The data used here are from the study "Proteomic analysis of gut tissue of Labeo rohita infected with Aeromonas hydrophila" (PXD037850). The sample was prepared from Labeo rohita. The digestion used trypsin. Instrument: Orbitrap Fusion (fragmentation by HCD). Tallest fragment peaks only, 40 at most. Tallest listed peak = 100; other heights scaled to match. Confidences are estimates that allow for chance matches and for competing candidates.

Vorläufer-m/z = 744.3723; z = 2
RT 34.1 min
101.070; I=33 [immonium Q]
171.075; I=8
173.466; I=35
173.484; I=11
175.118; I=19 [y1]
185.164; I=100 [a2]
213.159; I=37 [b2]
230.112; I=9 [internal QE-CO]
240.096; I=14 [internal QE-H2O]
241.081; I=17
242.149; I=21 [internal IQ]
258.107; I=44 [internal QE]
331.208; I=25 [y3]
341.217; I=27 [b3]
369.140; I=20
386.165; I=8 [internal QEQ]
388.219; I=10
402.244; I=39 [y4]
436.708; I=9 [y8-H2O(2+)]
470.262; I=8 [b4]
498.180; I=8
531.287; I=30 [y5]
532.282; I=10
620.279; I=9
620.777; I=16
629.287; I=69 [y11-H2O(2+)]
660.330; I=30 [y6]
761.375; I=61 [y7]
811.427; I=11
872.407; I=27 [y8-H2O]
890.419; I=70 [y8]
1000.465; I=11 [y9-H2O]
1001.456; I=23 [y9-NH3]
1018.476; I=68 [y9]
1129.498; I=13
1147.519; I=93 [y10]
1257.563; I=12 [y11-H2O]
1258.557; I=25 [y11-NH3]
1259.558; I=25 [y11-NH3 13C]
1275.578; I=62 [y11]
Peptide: VIQEQETEEAGVR [secure, 99%]
Modified residues: none | Molecular formula: C61H102N18O25 | Explained intensity: 86% | Bonds covered: 10 of 12 | From protein: Phosphatidylinositol 3,4,5-trisphosphate 3-phosphatase /dual-specificity phosphatase PTEN-like isoform X2 (ROHU_036255, A0A498NE38) | Residues: 939-951 | Protein's organism: Labeo rohita | Observed mass: 1486.730 Da | Stretches of unproven order: V1-I2, G11-V12